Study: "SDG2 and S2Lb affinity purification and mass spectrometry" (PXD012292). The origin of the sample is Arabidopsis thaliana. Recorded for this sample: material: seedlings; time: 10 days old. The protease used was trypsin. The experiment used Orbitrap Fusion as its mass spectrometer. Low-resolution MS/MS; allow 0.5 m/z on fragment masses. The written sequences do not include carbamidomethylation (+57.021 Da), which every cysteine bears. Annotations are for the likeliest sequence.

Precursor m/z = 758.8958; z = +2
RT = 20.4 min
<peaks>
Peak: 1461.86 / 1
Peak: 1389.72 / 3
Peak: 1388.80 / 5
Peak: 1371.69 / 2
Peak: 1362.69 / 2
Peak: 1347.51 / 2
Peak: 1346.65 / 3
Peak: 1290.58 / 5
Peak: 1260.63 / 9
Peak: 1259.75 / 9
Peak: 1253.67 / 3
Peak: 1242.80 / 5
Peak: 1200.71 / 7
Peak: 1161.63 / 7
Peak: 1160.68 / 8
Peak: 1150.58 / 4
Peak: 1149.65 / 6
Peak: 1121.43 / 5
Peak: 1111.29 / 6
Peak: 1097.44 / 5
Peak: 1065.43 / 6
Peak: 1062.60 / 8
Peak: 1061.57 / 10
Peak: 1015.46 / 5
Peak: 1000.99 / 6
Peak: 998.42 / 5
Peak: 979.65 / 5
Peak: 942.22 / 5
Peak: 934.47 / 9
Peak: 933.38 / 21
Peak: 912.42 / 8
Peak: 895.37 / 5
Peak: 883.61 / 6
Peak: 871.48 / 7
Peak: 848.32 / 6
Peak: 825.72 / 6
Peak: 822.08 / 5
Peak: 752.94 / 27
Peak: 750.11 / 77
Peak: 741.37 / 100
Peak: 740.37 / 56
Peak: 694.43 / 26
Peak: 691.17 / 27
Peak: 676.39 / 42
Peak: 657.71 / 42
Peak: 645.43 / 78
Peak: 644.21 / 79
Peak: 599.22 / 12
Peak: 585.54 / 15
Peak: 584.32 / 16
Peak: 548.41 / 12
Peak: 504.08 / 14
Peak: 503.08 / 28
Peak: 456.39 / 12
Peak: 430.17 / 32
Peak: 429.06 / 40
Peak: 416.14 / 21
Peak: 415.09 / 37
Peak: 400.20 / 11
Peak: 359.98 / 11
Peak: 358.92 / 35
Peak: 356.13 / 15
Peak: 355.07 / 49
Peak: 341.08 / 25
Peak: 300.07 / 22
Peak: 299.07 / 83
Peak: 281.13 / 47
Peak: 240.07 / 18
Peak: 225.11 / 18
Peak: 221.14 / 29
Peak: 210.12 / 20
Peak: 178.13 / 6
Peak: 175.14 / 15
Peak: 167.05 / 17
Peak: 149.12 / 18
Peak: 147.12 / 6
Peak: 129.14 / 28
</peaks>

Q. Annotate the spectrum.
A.
mz,ion
147.12,y1
933.38,y8
1061.57,y9
1160.68,y10
1259.75,y11
1388.80,y12
456.39,b4
584.32,b5
883.61,b8
129.14,y1-H2O
1371.69,y12-NH3
240.07,b2-H2O
750.11,precursor-H2O 2+
934.47,y8 M+1
1062.60,y9 M+1
1161.63,y10 M+1
1260.63,y11 M+1
1389.72,y12 M+1

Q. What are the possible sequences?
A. KEVVQGELTEEQK (95%)

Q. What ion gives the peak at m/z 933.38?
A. At m/z 933.38 the ion is y8, which denotes the last 8 residues (GELTEEQK), charge 1+.

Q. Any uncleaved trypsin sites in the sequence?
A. 1, on the C-terminal side of K1.

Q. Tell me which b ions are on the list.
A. b4, b5 and b8.

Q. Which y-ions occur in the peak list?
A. y1, y8, y9, y10, y11 and y12.